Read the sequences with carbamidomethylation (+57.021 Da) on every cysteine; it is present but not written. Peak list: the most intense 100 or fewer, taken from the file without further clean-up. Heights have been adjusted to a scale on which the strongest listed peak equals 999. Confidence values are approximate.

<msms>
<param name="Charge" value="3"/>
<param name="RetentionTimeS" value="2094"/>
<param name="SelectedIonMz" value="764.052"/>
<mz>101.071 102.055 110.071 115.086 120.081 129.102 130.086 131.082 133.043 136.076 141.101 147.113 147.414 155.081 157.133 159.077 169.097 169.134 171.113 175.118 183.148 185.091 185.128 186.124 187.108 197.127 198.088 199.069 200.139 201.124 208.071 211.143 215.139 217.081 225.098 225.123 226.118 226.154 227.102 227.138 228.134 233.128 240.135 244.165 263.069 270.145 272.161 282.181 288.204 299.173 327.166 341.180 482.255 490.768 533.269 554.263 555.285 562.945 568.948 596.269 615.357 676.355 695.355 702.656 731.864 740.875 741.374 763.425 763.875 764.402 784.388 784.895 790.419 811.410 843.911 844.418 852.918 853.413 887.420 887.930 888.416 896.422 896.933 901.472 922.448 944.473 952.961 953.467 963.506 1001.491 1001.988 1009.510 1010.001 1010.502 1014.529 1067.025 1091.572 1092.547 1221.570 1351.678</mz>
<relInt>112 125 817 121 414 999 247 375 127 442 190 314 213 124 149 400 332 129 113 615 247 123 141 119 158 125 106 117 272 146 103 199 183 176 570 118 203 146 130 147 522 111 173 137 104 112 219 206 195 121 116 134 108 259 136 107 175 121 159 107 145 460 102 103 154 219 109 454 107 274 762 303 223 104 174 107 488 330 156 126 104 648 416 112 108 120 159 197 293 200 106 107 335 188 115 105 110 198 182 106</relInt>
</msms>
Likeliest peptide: SALNLSHSELEEGGSFSTRIR
Match probability: 99%
Elemental formula: C96H156N30O35
Calculated mass: 2289.1349 Da
Measured neutral mass: 2289.134 Da
Order not fixed by the main ion series: S1-A2, L10-E11, G13-R19
Fragment annotation:
mz,ion
110.071,Imm-H
784.388,y14²⁺
896.422,y16²⁺
175.118,y1
225.098,int(SH)
228.134,int(LN)
852.918,y15²⁺
676.355,y12²⁺
120.081,Imm-F
159.077,b2
131.082,a2
1010.001,y18²⁺
853.413,y15²⁺ 13C
784.895,y14²⁺ 13C
963.506,y9-NH3
200.139,int(LN-CO)
490.768,y9²⁺
740.875,y13²⁺
272.161,b3
1001.491,y18-NH3²⁺
1092.547,y10-NH3
953.467,y17²⁺ 13C
288.204,y2
1010.502,y18²⁺ 13C
1221.570,y11-NH3
217.081,int(SE)
555.285,y10²⁺
843.911,y15-H2O²⁺
952.961,y17²⁺
887.420,y16-H2O²⁺
731.864,y13-H2O²⁺
157.133,int(AL-CO)
201.124,int(LS)
615.357,y5-NH3
185.128,int(AL)
244.165,a3
887.930,y16-H2O²⁺ 13C
102.055,Imm-E
299.173,int(ALN)
944.473,y17-NH3²⁺
199.069,int(SE-H2O)
1091.572,y10-H2O
741.374,y13²⁺ 13C
482.255,b5-NH3
844.418,y15-H2O²⁺ 13C
1001.988,y18-NH3²⁺ 13C
1351.678,y12

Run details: Sample conditions: run type: standard. Fragmentation by HCD. Origin: chemical peptide synthesis.